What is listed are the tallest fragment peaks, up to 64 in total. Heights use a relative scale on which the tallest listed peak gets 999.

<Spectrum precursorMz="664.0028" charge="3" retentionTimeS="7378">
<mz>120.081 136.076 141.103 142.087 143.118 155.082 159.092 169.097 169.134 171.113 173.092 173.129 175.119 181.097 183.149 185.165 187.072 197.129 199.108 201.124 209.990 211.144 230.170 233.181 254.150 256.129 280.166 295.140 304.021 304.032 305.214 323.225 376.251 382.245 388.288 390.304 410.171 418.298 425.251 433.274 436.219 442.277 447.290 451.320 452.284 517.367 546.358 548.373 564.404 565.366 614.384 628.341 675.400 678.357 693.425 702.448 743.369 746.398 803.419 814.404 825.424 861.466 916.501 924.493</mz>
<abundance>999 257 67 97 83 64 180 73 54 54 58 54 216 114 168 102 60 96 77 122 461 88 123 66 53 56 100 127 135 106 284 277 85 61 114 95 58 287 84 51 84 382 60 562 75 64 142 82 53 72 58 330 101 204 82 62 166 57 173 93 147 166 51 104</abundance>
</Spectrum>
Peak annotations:
175.119 → y1
442.277 → y4
628.341 → y6
743.369 → y7
814.404 → y8
142.087 → b1
256.129 → b2
425.251 → y4-NH3
436.219 → b4-H2O
410.171 → int. FFD
120.081 → F immonium
Ranking:
#1 [+42.0106]-VNPTVFFDITADGEPLGR - high
Bonds covered: 7 of 17
Neutral mass: 1988.987 Da
Residues the ladder does not order: P3-T10, G13-E14, P15-G17

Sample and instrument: The sample material stems from Rattus norvegicus. Conditions of this sample: strain: Wistar (RjHan:WI), male; material: liver; fraction: 1. Proteins were proteolysed with trypsin. The mass spectrometer used was Q Exactive HF, with HCD as the fragmentation method.